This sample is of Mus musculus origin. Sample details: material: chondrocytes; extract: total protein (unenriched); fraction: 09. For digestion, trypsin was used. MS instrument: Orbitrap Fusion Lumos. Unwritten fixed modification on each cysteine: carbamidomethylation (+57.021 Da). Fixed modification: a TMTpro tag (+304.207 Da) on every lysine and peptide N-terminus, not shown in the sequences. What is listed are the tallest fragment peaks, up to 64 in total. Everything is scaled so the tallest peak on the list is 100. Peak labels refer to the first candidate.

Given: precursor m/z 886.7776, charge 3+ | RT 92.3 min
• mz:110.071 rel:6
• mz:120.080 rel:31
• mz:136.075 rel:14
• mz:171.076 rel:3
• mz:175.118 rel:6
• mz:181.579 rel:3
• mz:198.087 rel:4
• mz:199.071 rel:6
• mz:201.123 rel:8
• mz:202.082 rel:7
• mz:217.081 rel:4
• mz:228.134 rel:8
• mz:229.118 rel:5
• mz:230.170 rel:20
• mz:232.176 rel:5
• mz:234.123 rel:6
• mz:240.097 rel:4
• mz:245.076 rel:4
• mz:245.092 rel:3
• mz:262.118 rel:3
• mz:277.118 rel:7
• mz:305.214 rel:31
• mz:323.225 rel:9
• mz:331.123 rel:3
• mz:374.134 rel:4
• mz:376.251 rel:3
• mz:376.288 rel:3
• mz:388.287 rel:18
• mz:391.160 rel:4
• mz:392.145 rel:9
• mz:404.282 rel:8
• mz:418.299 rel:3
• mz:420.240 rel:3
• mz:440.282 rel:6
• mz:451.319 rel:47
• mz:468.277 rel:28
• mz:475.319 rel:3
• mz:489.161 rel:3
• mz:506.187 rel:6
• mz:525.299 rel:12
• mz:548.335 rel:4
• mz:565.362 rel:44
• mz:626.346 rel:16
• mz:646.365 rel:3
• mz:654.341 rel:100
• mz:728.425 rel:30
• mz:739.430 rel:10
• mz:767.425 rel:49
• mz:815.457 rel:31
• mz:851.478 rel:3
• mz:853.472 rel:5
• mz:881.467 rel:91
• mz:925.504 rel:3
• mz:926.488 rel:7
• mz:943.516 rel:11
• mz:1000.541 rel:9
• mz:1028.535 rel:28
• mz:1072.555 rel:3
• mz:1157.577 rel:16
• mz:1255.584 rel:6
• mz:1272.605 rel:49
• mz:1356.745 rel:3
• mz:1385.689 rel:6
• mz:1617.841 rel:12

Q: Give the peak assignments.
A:
b_3	654.34
b_5	881.47
b_4	767.43
b_8	1272.61
y_1	451.32
y_2	565.36
y_4	815.46
intact tag	305.21
imm(F)	120.08
y_3	728.43
b_6	1028.54
b_1	468.28
a_3	626.35
b_7	1157.58
imm(Y)	136.08
b_2	525.30
y_5	943.52
a_4	739.43
a_6	1000.54
internal FED	392.15
internal IN	228.13
internal DL-CO	201.12
internal NS	202.08
y_5-NH3	926.49
internal FE	277.12
a_1	440.28
b_9	1385.69
internal NF-CO	234.12
internal SE-H2O	199.07
b_8-NH3	1255.58
internal NFED	506.19
internal DL	229.12
a_5	853.47
y_2-NH3	548.34
internal SE	217.08
internal ED	245.08
internal NFE	391.16
internal FED-H2O	374.13
internal NF	262.12
y_5-H2O	925.50
internal NSE	331.12
y_6	1072.56

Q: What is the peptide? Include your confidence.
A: YGEINFEDLNSEQSYNK (99%)

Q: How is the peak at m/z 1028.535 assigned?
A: Assignment for m/z 1028.535: b_6, i.e. the first 6 residues (YGEINF), charge 1+.

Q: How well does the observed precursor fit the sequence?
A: We calculate m/z 886.7775, so the error is +0.1 ppm.